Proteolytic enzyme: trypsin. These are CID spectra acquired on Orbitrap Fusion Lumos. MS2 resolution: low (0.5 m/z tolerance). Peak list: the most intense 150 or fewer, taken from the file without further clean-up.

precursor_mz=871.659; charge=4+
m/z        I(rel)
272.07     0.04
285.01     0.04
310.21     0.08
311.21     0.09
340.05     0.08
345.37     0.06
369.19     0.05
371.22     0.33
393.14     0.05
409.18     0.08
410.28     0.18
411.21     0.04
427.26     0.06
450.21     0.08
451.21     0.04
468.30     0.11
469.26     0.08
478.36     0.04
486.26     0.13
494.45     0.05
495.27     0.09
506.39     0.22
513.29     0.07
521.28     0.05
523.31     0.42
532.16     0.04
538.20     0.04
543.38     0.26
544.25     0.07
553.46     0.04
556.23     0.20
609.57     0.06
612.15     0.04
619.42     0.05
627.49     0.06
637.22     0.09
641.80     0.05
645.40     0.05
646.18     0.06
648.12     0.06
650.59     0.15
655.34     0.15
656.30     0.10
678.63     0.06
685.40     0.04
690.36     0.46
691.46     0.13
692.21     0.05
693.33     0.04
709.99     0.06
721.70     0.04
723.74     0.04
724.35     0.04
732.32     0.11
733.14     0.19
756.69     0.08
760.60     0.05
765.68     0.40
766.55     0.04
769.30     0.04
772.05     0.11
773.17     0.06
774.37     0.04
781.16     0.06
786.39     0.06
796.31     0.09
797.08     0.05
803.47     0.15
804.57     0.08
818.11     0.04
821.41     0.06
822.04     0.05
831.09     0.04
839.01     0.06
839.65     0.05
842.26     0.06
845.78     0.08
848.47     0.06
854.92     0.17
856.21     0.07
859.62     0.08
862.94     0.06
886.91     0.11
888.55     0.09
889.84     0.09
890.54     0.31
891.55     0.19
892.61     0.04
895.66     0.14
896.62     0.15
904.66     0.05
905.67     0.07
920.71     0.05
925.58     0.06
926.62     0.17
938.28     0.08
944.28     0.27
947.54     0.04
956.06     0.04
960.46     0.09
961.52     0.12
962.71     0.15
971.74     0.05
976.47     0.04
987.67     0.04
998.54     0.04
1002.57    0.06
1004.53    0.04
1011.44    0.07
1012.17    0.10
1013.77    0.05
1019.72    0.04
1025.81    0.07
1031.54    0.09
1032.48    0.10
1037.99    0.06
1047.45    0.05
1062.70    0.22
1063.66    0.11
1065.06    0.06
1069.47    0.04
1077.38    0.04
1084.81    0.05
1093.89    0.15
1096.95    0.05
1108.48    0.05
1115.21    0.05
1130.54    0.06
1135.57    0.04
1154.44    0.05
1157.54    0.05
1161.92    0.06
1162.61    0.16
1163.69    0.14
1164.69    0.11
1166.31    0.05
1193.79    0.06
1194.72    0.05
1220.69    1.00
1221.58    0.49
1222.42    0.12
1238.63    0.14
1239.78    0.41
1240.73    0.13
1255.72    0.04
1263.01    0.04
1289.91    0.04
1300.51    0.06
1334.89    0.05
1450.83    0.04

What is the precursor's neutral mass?
3482.607 Da, where the mass equals 4 times (m/z − 1.00728).

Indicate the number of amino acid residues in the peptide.
Peptide length = 32 residues.

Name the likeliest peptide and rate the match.
1) SDHSEVGSSYIHFNFTPDGDKTTASLFGDVPR (prob. 99%)

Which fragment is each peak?
y6 (690.36); y3 (371.22); y8 (890.54); y5 (543.38); y10 (1062.70); b5 (556.23); y8 13C (891.55); b11 (1162.61); y18^2 (962.71); b6 (655.34); y7 (803.47); b12^2 (650.59); y11 (1163.69); y6 13C (691.46); y4 (486.26); y9 (961.52); y11 13C (1164.69); y4-H2O (468.30); y10 13C (1063.66); b4-H2O (409.18); y7 13C (804.57); y5 13C (544.25); b4 (427.26); b5-H2O (538.20)

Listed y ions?
y3, y4, y5, y6, y7, y8, y9, y10, y11 and y18.

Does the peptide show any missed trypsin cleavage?
1, located after K21.

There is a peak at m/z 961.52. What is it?
At m/z 961.52: y9, corresponding to the last 9 residues (ASLFGDVPR), charge 1+.

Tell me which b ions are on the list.
b4, b5, b6, b11 and b12.